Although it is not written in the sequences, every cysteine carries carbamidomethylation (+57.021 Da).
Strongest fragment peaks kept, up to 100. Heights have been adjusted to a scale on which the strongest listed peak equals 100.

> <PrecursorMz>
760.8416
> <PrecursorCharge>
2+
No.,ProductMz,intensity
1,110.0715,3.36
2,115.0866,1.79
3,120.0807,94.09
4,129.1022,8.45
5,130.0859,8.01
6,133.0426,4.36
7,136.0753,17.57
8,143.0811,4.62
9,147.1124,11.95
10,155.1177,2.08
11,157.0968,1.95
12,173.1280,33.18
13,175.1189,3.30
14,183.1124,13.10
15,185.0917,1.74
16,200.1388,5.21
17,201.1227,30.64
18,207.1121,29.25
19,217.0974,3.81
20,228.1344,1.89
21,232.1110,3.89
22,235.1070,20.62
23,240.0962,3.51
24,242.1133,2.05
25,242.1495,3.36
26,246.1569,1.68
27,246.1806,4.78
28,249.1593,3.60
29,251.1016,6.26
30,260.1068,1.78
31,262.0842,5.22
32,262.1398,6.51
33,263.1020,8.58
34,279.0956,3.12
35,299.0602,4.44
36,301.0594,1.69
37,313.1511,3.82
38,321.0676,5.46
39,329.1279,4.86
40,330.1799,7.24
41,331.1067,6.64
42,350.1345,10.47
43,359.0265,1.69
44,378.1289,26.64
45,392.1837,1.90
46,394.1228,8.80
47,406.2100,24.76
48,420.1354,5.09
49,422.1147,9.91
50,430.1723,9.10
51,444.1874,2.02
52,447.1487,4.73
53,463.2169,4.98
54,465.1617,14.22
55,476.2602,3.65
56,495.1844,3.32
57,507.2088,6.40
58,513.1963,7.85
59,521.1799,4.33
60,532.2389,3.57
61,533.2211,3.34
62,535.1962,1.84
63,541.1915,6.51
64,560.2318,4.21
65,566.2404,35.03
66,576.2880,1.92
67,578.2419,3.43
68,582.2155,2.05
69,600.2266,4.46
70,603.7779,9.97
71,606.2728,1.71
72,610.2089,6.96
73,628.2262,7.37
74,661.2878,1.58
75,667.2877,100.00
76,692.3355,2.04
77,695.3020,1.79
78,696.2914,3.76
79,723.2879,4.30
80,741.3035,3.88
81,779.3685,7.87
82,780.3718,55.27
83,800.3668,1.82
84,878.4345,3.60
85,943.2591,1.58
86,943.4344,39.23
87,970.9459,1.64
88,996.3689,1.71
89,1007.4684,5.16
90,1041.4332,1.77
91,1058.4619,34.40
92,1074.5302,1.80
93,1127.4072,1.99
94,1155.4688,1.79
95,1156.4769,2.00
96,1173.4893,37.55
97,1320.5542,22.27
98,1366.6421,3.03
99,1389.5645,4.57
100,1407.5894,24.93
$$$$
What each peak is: F immonium (120.0807), y1-H2O (129.1022), y1-NH3 (130.0859), C(cam) immonium (133.0426), Y immonium (136.0753), y1 (147.1124), a2 (173.1280), b2-H2O (183.1124), b2 (201.1227), int SF-CO (207.1121), int SF-H2O (217.0974), int CV-CO (232.1110), int SF (235.1070), y2 (246.1806), int DY-CO (251.1016), int CV (260.1068), int TC (262.0842), int FD (263.1020), int DY (279.0956), int CC (321.0676), b3-H2O (330.1799), int SFD (350.1345), int FDD (378.1289), int DYI (392.1837), int DDY (394.1228), y3 (406.2100), int CCV (420.1354), int TCC (422.1147), b4 (463.2169), int SFDD (465.1617), int DDYI (507.2088), int TCCV (521.1799), int ITCC (535.1962), int FDDY (541.1915), b5-H2O (560.2318), y4 (566.2404), b5 (578.2419), y5 (667.2877), b6 (741.3035), y6 (780.3718), y7 (943.4344), y8-NH3 (1041.4332), y8 (1058.4619), y9-H2O (1155.4688), y9-H2O M+1 (1156.4769), y9 (1173.4893), y10 (1320.5542), y11-H2O (1389.5645), y11 (1407.5894)
Match: ISFDDYITCCVK (firm, 99%)
Mods: only the fixed ones
Chemical formula: C66H101N15O22S2
Calculated monoisotopic mass: 1519.6687 Da
Intensity explained: 82%
Backbone bonds with an ion: 11 of 11
Neutral mass: 1519.669 Da

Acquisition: Organism(s): Xenopus tropicalis. Experimental condition: material: whole embryo lysate, soluble fraction; genotype: wild type; treatment: uninjected control; time: stage 11.5. Data acquired on LTQ Orbitrap Elite.